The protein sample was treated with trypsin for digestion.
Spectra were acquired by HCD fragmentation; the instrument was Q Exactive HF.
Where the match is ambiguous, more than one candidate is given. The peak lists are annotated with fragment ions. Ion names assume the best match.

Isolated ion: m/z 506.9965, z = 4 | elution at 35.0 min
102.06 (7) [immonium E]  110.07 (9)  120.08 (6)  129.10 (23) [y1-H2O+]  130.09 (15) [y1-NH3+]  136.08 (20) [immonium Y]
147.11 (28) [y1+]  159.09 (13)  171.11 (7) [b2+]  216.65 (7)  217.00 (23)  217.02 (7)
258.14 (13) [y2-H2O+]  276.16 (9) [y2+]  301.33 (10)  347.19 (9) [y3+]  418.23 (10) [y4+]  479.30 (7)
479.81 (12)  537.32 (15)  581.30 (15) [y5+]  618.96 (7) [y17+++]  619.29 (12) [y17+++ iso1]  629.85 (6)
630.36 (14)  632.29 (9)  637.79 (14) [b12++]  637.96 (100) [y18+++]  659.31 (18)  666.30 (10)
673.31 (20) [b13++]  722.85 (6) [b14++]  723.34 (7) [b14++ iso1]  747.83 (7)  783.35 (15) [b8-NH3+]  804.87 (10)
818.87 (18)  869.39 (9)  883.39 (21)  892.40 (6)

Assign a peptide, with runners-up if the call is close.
{"IGGSERCPRCSQAVYAAEK": 0.99}

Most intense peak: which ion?
m/z 637.96 is labelled y18+++, which refers to the last 18 residues (GGSERCPRCSQAVYAAEK), charge 3+.

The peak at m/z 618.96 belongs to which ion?
m/z 618.96 corresponds to y17+++, i.e. the last 17 residues (GSERCPRCSQAVYAAEK), charge 3+.

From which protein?
Cysteine and glycine-rich protein 1 (Csrp1, P97315), residues 113 to 131.